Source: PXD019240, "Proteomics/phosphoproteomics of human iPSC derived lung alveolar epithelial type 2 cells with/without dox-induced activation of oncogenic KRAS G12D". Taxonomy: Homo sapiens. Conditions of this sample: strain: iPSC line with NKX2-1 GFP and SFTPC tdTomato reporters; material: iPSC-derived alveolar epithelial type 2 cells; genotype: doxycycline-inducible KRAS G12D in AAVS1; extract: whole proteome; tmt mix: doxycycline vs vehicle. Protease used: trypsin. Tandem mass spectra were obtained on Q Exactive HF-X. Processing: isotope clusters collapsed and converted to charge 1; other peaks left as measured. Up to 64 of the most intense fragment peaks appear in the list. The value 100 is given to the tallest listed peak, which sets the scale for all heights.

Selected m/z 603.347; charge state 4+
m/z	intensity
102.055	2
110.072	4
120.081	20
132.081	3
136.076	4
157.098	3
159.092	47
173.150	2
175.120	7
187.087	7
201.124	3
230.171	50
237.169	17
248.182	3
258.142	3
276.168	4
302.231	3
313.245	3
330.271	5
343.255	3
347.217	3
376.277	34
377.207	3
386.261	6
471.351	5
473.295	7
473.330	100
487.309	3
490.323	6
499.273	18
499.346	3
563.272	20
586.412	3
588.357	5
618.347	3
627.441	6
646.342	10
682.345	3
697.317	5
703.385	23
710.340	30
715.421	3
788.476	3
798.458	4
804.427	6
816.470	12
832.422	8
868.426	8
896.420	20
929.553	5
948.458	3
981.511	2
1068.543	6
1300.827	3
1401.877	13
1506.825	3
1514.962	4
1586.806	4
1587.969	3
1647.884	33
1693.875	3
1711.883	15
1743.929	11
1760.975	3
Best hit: [TMT6plex]-M[Oxidation]ADFWLTEK[TMT6plex]DLIPK[TMT6plex] [0.99]
PTMs: a TMT 6/10/11-plex tag on the N-terminus, oxidation on M1, a TMT 6/10/11-plex tag on K9 and a TMT 6/10/11-plex tag on K14; Molecular formula: C104[13C]12H183N20[15N]3O29S; Theoretical neutral mass: 2409.3586 Da; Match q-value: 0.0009; Precursor neutral mass: 2409.359 Da
Assignments:
102.055,imm(E)
120.081,imm(F)
159.092,imm(W)
230.171,cleaved tag
237.169,y2^2
376.277,y1
377.207,b1
473.295,int. K[TMT6plex]D
473.330,y2
487.309,int. EK[TMT6plex]
499.273,b3-CH4SO
563.272,b3
586.412,y3
588.357,int. TEK[TMT6plex]
646.342,b4-CH4SO
682.345,a4
703.385,int. TEK[TMT6plex]D
710.340,b4
715.421,int. EK[TMT6plex]DL
832.422,b5-CH4SO
868.426,a5
896.420,b5
1300.827,y7
1401.877,y8
1514.962,y9
1647.884,b10-CH4SO
1693.875,b10-H2O
1711.883,b10
1760.975,b11-CH4SO